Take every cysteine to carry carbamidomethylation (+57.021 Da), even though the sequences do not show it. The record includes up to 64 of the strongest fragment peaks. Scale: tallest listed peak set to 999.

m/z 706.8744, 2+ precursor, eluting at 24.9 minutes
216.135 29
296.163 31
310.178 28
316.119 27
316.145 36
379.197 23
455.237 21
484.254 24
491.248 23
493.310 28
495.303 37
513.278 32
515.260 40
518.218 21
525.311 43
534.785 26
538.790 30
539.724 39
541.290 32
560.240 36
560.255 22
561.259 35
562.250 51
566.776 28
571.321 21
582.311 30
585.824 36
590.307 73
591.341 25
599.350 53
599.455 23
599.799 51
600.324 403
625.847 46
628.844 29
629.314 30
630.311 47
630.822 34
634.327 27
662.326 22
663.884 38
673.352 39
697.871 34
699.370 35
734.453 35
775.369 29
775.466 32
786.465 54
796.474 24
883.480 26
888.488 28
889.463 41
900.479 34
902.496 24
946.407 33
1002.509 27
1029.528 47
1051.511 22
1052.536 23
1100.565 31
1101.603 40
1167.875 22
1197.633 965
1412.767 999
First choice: SKPAEDFISKYK (99%)
Molecular formula: C65H101N15O20; Backbone bonds with an ion: 7 of 11; Precursor neutral mass: 1411.734 Da
Assigned peaks:
310.178,y2
525.311,y4
900.479,y7
1029.528,y8
515.260,y8²⁺
1100.565,y9
1197.633,y10
216.135,b2
775.369,b7
590.307,y10-H2O²⁺
296.163,b3-NH3
697.871,prec-H2O²⁺
379.197,internal SKY
560.240,internal PAEDF

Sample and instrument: Taxonomy: Arabidopsis thaliana. Sample conditions: material: seedlings; time: 10 days; extract: anti-GFP immunoprecipitation. The digestion used trypsin. Instrument = timsTOF Pro; fragmentation = CID.